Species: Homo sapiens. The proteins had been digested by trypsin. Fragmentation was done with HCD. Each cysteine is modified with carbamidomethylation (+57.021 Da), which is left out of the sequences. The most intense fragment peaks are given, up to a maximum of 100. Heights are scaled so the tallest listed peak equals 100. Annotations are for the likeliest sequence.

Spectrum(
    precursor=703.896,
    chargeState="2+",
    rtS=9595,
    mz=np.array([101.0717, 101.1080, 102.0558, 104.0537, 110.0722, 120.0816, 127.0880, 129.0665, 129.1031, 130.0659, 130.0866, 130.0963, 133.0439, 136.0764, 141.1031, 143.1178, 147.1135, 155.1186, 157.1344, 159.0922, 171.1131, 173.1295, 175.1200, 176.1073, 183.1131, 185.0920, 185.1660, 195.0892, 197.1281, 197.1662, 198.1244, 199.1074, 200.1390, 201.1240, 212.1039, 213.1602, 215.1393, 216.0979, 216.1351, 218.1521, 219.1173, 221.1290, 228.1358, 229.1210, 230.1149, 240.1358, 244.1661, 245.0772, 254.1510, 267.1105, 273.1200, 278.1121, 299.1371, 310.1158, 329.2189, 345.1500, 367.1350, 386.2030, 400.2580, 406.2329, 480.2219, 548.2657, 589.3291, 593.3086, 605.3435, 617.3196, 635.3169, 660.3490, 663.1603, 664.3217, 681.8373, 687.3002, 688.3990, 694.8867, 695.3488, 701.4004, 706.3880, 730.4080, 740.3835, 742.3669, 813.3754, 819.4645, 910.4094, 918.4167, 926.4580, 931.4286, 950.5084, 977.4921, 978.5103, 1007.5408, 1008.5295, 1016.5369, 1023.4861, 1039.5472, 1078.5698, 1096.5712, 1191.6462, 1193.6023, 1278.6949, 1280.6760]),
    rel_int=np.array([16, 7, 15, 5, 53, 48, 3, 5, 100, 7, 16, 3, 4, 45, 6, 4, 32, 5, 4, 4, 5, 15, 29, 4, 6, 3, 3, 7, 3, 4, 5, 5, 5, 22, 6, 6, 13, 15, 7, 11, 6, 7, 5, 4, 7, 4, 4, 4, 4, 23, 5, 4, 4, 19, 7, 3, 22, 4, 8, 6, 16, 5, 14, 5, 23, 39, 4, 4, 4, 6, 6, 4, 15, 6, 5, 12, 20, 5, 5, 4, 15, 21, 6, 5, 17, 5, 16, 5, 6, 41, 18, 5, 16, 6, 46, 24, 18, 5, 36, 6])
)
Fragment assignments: 101.1080: a1 | 104.0537: Imm-M | 136.0764: Imm-Y | 175.1200: y1 | 198.1244: b2-H2O | 199.1074: b2-NH3 | 216.1351: b2 | 329.2189: b3 | 400.2580: b4 | 605.3435: y5 | 694.8867: parent-H2O(2+) | 701.4004: b7 | 706.3880: y6 | 819.4645: y7 | 950.5084: y8 | 1007.5408: y9 | 1078.5698: y10 | 1191.6462: y11 | 1278.6949: y12
Proposed peptide: KSLAGMLTPYVAR, probability 99%
Modified residues: none; Molecular formula: C63H107N17O17S; Theoretical neutral mass: 1405.7752 Da; Bonds covered: 9 of 12; From protein: DnaJ homolog subfamily C member 13 (DNAJC13, O75165); Stretches of unproven order: P9-A12